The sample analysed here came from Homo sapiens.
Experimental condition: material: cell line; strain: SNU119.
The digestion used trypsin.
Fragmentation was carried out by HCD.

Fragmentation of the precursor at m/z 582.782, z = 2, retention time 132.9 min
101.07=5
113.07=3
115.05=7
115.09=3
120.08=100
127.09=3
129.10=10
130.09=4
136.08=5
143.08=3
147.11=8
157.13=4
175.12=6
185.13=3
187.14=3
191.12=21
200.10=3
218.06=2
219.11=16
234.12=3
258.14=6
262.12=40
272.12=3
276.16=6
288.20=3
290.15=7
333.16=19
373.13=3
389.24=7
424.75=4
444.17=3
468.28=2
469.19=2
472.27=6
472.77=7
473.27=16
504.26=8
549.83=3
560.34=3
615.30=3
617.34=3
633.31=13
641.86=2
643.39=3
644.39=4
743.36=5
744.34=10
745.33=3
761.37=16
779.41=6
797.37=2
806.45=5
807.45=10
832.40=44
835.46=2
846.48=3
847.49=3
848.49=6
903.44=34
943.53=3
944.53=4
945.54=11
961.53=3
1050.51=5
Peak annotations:
- 101.07: immonium Q
- 115.05: b1
- 115.09: internal AA-CO
- 120.08: immonium F
- 129.10: y1-H2O
- 130.09: y1-NH3
- 143.08: internal AA
- 147.11: y1
- 191.12: internal FA-CO
- 200.10: internal AQ
- 219.11: internal FA
- 234.12: a2
- 258.14: y2-H2O
- 262.12: b2
- 276.16: y2
- 290.15: internal FAA
- 333.16: b3
- 373.13: internal QED
- 389.24: y3
- 444.17: internal AQED
- 504.26: y4
- 615.30: y5-H2O
- 633.31: y5
- 743.36: y6-H2O
- 744.34: y6-NH3
- 761.37: y6
- 832.40: y7
- 903.44: y8
- 1050.51: y9
Ranked matches:
#1 (+43.01)-AFAAQEDLEK (confidence 0.99)
Molecular formula: C50H77N13O19
Calculated mass: 1163.5459 Da
Explained intensity: 73%
Backbone bonds with an ion: 9 of 9
Taxon: Homo sapiens
Residues the ladder does not order: none